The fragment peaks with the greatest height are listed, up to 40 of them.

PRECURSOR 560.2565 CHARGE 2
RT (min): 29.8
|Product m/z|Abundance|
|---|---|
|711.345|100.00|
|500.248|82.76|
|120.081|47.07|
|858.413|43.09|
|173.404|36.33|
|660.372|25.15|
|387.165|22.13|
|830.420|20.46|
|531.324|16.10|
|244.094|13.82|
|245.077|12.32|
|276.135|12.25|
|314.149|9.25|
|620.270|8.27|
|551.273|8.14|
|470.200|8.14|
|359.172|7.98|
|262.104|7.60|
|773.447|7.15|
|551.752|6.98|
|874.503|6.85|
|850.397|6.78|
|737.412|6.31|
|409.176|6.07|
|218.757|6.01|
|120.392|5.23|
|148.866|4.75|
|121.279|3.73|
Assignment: RDDLPNFQD
Probability: 98%
Mods: none
Elemental formula: C47H70N14O18
Precursor mass error: -0.7 ppm
Explained intensity: 71%
Bonds covered: 4 of 8
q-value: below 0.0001
Cleavage: one end was not made by the enzyme
Ion assignments: 711.35: b6 | 500.25: b4 | 120.08: Imm-F | 858.41: b7 | 387.17: b3 | 830.42: a7 | 244.09: y2-18 | 245.08: y2-17 | 276.14: FQ internal | 620.27: y5 | 359.17: a3 | 262.10: y2 | 409.18: y3

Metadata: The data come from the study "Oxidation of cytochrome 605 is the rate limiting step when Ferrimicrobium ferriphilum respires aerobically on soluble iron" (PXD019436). This one is from Ferrimicrobium acidiphilum DSM 19497. Recorded for this sample: strain: DSM 19497; material: cells. The sample was digested using trypsin. Recorded with HCD fragmentation (instrument: Orbitrap Fusion).